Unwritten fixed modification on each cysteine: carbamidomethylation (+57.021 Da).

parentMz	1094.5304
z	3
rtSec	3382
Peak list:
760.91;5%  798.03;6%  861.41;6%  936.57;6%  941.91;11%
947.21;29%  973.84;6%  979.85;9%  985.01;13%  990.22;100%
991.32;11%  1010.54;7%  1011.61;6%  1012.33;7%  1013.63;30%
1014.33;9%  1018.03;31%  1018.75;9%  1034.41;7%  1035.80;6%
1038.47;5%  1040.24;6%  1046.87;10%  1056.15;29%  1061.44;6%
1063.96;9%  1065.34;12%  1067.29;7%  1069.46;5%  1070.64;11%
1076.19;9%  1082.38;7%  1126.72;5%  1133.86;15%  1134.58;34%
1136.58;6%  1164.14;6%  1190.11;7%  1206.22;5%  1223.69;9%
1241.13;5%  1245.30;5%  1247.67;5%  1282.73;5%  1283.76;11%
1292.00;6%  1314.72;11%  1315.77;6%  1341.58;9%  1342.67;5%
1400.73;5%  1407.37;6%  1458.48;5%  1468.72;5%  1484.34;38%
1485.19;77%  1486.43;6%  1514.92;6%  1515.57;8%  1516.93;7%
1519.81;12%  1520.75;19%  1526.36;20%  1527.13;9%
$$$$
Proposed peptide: TKPFAWGDGNHTLFHNPHVNPLPTGYEHP isolated at M+1 (long shot)
Annotated peaks:
* 1010.54 = y9
* 1223.69 = y11
* 985.01 = y17^2
* 1035.80 = y18^2
* 1526.36 = y27^2
* 1018.03 = y27^3
* 1241.13 = b22^2
* 1514.92 = b27^2
* 1056.15 = b28^3

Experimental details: Enzymatic digestion was performed using trypsin. Fragmentation = CID. Fragment masses are of low resolution, good to about 0.5 m/z.